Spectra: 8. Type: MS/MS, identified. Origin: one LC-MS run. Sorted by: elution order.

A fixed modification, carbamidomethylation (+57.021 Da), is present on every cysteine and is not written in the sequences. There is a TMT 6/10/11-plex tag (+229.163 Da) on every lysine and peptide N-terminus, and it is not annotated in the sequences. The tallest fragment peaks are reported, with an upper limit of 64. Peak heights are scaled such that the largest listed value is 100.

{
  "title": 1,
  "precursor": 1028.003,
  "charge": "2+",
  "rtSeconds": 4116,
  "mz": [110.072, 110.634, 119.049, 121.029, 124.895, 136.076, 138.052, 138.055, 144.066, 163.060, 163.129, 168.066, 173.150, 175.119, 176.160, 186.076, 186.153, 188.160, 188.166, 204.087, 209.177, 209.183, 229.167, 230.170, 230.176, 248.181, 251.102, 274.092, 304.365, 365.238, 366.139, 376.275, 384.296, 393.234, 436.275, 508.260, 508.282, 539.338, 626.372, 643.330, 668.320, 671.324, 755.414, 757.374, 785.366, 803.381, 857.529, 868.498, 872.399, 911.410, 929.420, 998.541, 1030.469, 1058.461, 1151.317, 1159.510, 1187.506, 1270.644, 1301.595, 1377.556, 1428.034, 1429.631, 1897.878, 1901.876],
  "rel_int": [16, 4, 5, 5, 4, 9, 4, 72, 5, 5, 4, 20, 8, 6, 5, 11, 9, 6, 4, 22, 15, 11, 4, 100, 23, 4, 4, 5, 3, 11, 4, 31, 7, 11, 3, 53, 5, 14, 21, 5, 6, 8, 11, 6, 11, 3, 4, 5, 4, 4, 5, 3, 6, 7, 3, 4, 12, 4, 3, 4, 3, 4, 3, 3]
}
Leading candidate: YDYNSGEELESYK 0.99
Elemental formula: C86[13C]8H137N17[15N]2O32 | Share of listed intensity explained: 51% | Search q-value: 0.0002
Ions assigned: 136.08 immonium Y, 230.17 tag ion, 365.24 a1, 376.28 y1, 393.23 b1, 508.26 b2, 539.34 y2, 626.37 y3, 643.33 a3, 671.32 b3, 755.41 y4, 757.37 a4, 785.37 b4, 868.50 y5, 872.40 b5, 911.41 b6-H2O, 929.42 b6, 1030.47 a7, 1058.46 b7, 1159.51 a8, 1187.51 b8, 1270.64 y9, 1429.63 b10

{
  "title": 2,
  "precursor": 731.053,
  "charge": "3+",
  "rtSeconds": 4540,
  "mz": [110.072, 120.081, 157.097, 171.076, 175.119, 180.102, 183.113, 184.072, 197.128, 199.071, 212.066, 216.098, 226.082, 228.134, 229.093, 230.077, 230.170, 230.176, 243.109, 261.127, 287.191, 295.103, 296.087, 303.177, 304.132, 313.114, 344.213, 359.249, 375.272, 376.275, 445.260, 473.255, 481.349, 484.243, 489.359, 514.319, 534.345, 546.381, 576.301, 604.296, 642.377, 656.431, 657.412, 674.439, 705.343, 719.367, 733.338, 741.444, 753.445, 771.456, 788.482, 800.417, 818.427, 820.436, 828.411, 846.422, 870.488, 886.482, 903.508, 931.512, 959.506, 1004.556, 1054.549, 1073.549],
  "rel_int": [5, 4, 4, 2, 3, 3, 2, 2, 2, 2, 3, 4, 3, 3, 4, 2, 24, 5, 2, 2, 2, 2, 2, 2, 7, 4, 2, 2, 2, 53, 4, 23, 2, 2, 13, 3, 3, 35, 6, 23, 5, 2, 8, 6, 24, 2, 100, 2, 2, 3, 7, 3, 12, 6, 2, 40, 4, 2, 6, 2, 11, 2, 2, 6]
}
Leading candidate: GGEMEILNNTDNQGIK 0.99
Elemental formula: C86[13C]8H157N23[15N]2O32S | Share of listed intensity explained: 82% | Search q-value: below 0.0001
Ions assigned: 216.10 int. NT, 228.13 int. LN, 229.09 int. NN, 230.08 int. DN, 230.17 tag ion, 243.11 int. NQ, 287.19 b1, 344.21 b2, 359.25 y1-NH3, 376.28 y1, 445.26 a3, 473.26 b3, 489.36 y2, 546.38 y3, 576.30 a4, 604.30 b4, 656.43 y4-H2O, 657.41 y4-NH3, 674.44 y4, 705.34 a5, 733.34 b5, 771.46 y5-NH3, 788.48 y5, 818.43 a6, 828.41 b6-H2O, 846.42 b6, 886.48 y6-NH3, 903.51 y6, 931.51 a7, 959.51 b7, 1004.56 y7, 1073.55 b8

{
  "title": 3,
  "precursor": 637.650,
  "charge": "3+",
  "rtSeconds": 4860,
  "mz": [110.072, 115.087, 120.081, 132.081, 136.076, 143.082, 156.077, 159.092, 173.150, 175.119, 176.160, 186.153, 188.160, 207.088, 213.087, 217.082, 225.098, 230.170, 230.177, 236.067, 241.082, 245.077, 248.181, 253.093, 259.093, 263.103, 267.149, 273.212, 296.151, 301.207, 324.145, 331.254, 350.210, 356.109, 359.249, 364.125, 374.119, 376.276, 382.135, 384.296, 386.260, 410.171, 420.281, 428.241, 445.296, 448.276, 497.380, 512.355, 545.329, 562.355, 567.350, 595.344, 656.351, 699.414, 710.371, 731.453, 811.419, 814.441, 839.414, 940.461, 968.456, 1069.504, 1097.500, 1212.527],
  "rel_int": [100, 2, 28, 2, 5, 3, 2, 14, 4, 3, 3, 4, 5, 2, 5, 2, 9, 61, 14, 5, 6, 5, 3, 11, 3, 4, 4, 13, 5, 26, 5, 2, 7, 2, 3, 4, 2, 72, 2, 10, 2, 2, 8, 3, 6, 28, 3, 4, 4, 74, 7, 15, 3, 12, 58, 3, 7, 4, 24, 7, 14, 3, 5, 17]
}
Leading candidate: AFFDEEEDHWK 0.99
Elemental formula: C83[13C]8H125N17[15N]2O26 | Share of listed intensity explained: 87% | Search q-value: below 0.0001
Ions assigned: 110.07 immonium H, 120.08 immonium F, 159.09 immonium W, 217.08 int. DE-CO, 225.10 int. DH-CO, 230.17 tag ion, 241.08 int. EE-H2O, 245.08 int. DE, 253.09 int. DH, 259.09 int. EE, 263.10 int. FD, 273.21 a1, 296.15 int. HW-CO, 301.21 b1, 324.15 int. HW, 350.21 y3(2+), 356.11 int. DEE-H2O, 359.25 y1-NH3, 364.13 int. EDH-H2O, 374.12 int. DEE, 376.28 y1, 382.14 int. EDH, 410.17 int. FFD, 420.28 a2, 448.28 b2, 545.33 y2-NH3, 562.36 y2, 567.35 a3, 595.34 b3, 699.41 y3, 710.37 b4, 811.42 a5, 814.44 y4, 839.41 b5, 940.46 a6, 968.46 b6, 1069.50 a7, 1097.50 b7, 1212.53 b8

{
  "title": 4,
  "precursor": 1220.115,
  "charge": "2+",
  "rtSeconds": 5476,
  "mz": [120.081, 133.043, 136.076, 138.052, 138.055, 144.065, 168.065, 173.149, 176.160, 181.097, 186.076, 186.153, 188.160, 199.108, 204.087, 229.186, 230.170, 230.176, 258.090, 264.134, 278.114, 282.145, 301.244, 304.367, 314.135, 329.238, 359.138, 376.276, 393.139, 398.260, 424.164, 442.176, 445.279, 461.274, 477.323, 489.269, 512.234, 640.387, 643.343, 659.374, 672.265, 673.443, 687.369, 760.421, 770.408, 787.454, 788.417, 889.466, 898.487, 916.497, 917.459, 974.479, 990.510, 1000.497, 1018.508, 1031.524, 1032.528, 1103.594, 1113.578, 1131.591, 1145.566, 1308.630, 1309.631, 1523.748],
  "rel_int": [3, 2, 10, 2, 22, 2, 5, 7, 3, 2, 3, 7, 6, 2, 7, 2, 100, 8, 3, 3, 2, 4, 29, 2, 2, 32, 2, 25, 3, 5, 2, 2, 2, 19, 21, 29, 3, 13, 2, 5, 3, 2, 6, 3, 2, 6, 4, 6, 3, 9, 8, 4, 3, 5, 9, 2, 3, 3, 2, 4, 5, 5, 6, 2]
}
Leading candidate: VCPTTETIYNDEFYTK 0.99
Elemental formula: C104[13C]8H169N21[15N]2O35S | Share of listed intensity explained: 78% | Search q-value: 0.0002
Ions assigned: 120.08 immonium F, 133.04 immonium C(cam), 136.08 immonium Y, 181.10 int. PT-H2O, 199.11 int. PT, 230.17 tag ion, 258.09 int. CP, 278.11 int. YN, 301.24 a1, 329.24 b1, 359.14 int. CPT, 376.28 y1, 393.14 int. YND, 461.27 a2, 477.32 y2, 489.27 b2, 640.39 y3, 659.37 a4, 687.37 b4, 760.42 a5, 770.41 b5-H2O, 787.45 y4, 788.42 b5, 889.47 a6, 898.49 y5-H2O, 916.50 y5, 917.46 b6, 990.51 a7, 1000.50 b7-H2O, 1018.51 b7, 1031.52 y6, 1032.53 y6 isotope, 1103.59 a8, 1113.58 b8-H2O, 1131.59 b8, 1145.57 y7, 1308.63 y8, 1309.63 y8 isotope

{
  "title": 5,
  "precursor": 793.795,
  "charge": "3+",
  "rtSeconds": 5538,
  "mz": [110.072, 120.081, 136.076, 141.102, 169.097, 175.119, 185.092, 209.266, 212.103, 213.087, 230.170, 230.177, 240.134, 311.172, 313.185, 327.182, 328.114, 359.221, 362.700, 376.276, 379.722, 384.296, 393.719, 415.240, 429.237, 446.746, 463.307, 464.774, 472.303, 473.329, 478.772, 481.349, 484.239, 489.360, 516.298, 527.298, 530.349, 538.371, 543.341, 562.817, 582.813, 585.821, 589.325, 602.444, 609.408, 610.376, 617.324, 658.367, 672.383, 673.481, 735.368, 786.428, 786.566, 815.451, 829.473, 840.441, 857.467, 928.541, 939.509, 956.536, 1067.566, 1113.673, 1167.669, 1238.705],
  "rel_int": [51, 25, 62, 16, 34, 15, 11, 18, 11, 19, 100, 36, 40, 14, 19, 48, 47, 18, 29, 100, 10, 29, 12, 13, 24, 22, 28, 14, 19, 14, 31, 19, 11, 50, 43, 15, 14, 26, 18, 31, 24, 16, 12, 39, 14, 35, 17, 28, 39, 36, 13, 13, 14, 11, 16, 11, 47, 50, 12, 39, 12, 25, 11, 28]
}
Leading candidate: REEAAAVPAAAPDDLALLK 0.99
Elemental formula: C100[13C]8H181N25[15N]2O32 | Share of listed intensity explained: 46% | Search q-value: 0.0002
Ions assigned: 230.17 tag ion, 240.13 int. PAA, 311.17 int. PAAA, 313.19 int. AAAV, 328.11 int. PDD, 376.28 y1, 393.72 b5(2+), 429.24 b6(2+), 478.77 b7(2+), 489.36 y2, 527.30 b8(2+), 562.82 b9(2+), 589.33 b10-H2O(2+), 602.44 y3, 673.48 y4, 786.43 b5, 786.57 y5, 829.47 a6, 840.44 b6-NH3, 857.47 b6, 928.54 a7, 939.51 b7-NH3, 956.54 b7, 1113.67 y8

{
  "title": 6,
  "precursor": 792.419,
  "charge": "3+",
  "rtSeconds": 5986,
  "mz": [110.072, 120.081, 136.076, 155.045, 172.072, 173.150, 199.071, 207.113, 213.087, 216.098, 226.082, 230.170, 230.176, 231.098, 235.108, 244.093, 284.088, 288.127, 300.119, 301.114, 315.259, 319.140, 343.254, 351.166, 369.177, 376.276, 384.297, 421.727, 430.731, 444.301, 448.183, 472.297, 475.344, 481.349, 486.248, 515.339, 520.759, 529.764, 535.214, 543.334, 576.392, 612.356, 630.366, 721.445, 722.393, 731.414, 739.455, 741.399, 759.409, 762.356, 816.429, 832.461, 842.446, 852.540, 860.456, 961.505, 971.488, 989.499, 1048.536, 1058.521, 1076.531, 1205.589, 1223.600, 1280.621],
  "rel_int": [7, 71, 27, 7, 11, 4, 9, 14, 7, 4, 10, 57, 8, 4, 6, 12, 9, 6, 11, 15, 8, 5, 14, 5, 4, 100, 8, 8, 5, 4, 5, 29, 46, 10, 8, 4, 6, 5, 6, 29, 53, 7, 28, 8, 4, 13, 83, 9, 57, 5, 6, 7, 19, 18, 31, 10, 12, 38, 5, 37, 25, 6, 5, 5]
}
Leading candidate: LEASETESFGNEIYTVK 0.99
Elemental formula: C100[13C]8H169N21[15N]2O36 | Share of listed intensity explained: 87% | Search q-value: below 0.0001
Ions assigned: 120.08 immonium F, 136.08 immonium Y, 172.07 int. GN, 207.11 int. SF-CO, 213.09 int. ET-H2O, 216.10 int. NE-CO, 226.08 int. NE-H2O, 230.17 tag ion, 231.10 int. ET, 235.11 int. SF, 244.09 int. NE, 301.11 int. GNE, 315.26 a1, 319.14 int. FGN, 343.25 b1, 376.28 y1, 444.30 a2, 448.18 int. FGNE, 472.30 b2, 475.34 y2, 515.34 a3, 543.33 b3, 576.39 y3, 612.36 b4-H2O, 630.37 b4, 721.45 y4-H2O, 731.41 a5, 739.46 y4, 741.40 b5-H2O, 759.41 b5, 832.46 a6, 842.45 b6-H2O, 852.54 y5, 860.46 b6, 961.51 a7, 971.49 b7-H2O, 989.50 b7, 1048.54 a8, 1058.52 b8-H2O, 1076.53 b8, 1205.59 b9-H2O, 1223.60 b9, 1280.62 b10

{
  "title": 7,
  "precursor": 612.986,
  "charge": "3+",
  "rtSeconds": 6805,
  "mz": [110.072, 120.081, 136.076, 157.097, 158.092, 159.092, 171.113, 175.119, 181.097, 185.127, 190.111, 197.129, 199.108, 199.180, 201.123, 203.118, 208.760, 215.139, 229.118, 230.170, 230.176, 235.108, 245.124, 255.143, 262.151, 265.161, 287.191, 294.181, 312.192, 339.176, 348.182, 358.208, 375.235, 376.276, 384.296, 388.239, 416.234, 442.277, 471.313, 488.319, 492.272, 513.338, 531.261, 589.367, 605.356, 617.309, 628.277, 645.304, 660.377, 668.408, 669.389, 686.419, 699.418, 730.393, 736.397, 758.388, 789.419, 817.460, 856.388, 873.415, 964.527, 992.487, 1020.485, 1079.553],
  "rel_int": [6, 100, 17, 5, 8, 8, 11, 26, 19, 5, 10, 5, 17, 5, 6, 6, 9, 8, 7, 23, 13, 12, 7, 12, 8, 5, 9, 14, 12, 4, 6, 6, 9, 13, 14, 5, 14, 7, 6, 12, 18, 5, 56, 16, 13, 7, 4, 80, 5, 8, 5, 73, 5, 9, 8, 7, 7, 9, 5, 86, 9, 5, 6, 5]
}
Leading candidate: GEDNIDFMPTILSR 0.99
Elemental formula: C77[13C]4H130N19[15N]O26S | Share of listed intensity explained: 76% | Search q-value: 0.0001
Ions assigned: 120.08 immonium F, 158.09 y1-NH3, 171.11 int. PT-CO, 175.12 y1, 181.10 int. PT-H2O, 197.13 int. TI-H2O, 199.11 int. PT, 201.12 int. LS, 215.14 int. TI, 229.12 int. ID, 230.17 tag ion, 245.12 y2-NH3, 262.15 y2, 287.19 b1, 294.18 int. PTI-H2O, 312.19 int. PTI, 358.21 y3-NH3, 375.24 y3, 388.24 a2, 416.23 b2, 488.32 y4, 531.26 b3, 589.37 y5, 617.31 a4, 628.28 b4-NH3, 645.30 b4, 668.41 y6-H2O, 669.39 y6-NH3, 686.42 y6, 730.39 a5, 758.39 b5, 817.46 y7, 856.39 b6-NH3, 873.42 b6, 964.53 y8, 992.49 a7, 1020.49 b7, 1079.55 y9

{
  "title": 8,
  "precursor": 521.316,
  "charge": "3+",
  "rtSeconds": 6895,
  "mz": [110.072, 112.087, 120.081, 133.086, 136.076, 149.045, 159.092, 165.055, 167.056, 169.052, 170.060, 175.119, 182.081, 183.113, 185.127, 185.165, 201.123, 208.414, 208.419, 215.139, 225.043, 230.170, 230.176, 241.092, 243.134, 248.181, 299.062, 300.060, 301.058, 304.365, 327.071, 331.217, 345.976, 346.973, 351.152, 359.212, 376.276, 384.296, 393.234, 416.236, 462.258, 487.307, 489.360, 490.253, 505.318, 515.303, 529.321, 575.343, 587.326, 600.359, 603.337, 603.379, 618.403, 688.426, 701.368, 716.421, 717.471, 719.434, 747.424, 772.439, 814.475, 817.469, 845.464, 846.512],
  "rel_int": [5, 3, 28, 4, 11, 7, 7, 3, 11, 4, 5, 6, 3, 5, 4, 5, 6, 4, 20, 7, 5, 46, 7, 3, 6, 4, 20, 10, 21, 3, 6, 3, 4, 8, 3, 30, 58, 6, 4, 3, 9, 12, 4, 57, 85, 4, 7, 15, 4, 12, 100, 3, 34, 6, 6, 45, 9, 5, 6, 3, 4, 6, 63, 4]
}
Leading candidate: EMLIEVIEK 0.99
Elemental formula: C65[13C]8H126N12[15N]2O20S | Share of listed intensity explained: 66% | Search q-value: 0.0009
Ions assigned: 215.14 int. IE-CO, 230.17 tag ion, 243.13 int. IE, 331.22 a1, 359.21 b1, 376.28 y1, 462.26 a2, 487.31 y2-H2O, 490.25 b2, 505.32 y2, 575.34 a3, 603.34 b3, 618.40 y3, 688.43 a4, 716.42 b4, 717.47 y4, 817.47 a5, 845.46 b5, 846.51 y5

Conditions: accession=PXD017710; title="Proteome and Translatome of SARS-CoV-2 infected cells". The sample was obtained from Homo sapiens. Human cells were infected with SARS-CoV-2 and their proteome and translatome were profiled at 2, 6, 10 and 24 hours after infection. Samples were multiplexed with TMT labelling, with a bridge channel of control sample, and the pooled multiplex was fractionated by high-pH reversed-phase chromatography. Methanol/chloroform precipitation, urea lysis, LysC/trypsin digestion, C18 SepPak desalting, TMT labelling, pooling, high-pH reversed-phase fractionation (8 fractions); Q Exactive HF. Experimental condition: run type: fraction series; material: cells; fraction: 3. Digestion was done with trypsin. MS/MS on Q Exactive HF, fragmentation by HCD.